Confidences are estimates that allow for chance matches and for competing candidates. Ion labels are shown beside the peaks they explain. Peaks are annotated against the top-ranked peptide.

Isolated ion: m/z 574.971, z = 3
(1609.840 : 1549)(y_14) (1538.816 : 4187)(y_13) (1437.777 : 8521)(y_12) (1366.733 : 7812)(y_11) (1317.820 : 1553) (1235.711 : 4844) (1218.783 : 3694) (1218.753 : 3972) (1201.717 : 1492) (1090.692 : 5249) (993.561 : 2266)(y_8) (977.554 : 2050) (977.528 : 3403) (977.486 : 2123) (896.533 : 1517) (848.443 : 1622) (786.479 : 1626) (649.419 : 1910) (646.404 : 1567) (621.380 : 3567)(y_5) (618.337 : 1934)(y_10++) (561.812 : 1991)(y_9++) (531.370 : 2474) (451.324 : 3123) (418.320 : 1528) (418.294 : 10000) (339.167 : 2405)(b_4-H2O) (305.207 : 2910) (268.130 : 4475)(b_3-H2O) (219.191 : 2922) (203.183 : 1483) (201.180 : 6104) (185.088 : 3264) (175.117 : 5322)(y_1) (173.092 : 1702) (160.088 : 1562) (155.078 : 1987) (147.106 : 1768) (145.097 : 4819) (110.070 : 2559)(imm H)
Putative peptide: (+42.01)-AATAMLESERPVIHR
Confidence: 99%
Modified residues: acetylation on the N-terminus; Chemical formula: C73H123N23O23S; Cleavages seen: 9 of 14; Taxon: Arachis hypogaea; Observed mass: 1721.891 Da

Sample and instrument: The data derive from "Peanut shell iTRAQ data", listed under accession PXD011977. Biological source: Arachis hypogaea. Conditions of this sample: run type: fraction series; material: shell; extract: high-pH reversed-phase peptide fraction; itraq channels: mixed treatment conditions. Digestion protease: trypsin. Spectra were acquired on TripleTOF 5600.